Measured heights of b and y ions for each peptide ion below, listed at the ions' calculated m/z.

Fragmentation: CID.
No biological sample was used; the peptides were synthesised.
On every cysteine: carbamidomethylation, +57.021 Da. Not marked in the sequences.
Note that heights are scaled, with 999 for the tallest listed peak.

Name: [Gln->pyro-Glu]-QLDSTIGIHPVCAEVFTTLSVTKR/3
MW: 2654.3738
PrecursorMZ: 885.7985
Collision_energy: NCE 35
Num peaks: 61
303.214 20 y2
340.150 90 b3
352.227 20 y6^2
402.751 30 y7^2
404.262 50 y3
427.182 60 b4
453.274 40 y8^2
474.743 30 b9^2
503.330 70 y4
523.269 20 b10^2
526.809 90 y9^2
528.230 60 b5
572.803 60 b11^2
576.343 60 y10^2
590.362 240 y5
640.864 20 y11^2
641.314 110 b6
652.819 40 b12^2
676.383 40 y12^2
688.337 60 b13^2
698.336 200 b7
703.446 190 y6
752.859 50 b14^2
756.398 120 y13^2
802.393 100 b15^2
804.494 250 y7
805.932 170 y14^2
811.420 230 b8
854.459 789 y15^2
875.927 50 b16^2
905.541 280 y8
922.988 709 y16^2
926.451 60 b17^2
948.479 170 b9
976.975 60 b18^2
979.530 140 y17^2
1008.041 999 y18^2
1033.517 70 b19^2
1045.531 50 b10
1052.610 290 y9
1064.583 190 y19^2
1077.033 80 b20^2
1115.107 100 y20^2
1126.567 40 b21^2
1144.600 90 b11
1151.678 70 y10
1158.623 40 y21^2
1177.091 60 b22^2
1216.136 50 y22^2
1241.138 10 b23^2
1272.678 10 y23^2
1280.721 30 y11
1304.630 40 b12
1351.758 10 y12
1375.667 30 b13
1504.710 120 b14
1511.789 50 y13
1603.778 80 b15
1610.857 20 y14
1707.910 20 y15
1750.847 10 b16

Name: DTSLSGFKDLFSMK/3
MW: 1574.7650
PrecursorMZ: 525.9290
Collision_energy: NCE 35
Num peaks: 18
217.082 70 b2
304.114 10 b3
365.185 10 y3
418.711 20 b8^2
434.733 10 y7^2
476.225 20 b9^2
504.230 120 b5
508.268 150 y8^2
512.254 60 y4
532.767 10 b10^2
536.778 60 y9^2
580.294 70 y10^2
636.836 150 y11^2
649.817 10 b12^2
680.352 999 y12^2
715.337 20 b13^2
730.876 30 y13^2
740.365 40 y6

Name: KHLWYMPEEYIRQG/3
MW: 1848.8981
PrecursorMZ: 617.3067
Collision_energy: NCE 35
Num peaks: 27
204.098 49 y2
266.161 49 b2
318.677 49 y5^2
360.199 292 y3
379.245 171 b3
430.218 195 b6^2
473.283 390 y4
478.744 219 b7^2
543.266 219 b8^2
561.766 268 y9^2
565.325 171 b4
636.346 536 y5
643.298 97 y10^2
689.318 317 b10^2
728.388 244 b5
736.337 390 y11^2
745.860 171 b11^2
765.389 439 y6
792.879 97 y12^2
823.911 439 b12^2
859.428 999 b6
861.409 292 y13^2
894.432 146 y7
991.484 585 y8
1085.524 73 b8
1122.525 24 y9
1214.566 49 b9

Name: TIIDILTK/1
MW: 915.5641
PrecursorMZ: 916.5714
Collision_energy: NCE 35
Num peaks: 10
328.223 119 b3
361.245 559 y3
443.250 999 b4
474.329 796 y4
556.334 880 b5
589.356 474 y5
669.418 457 b6
702.440 474 y6
770.466 339 b7
815.524 34 y7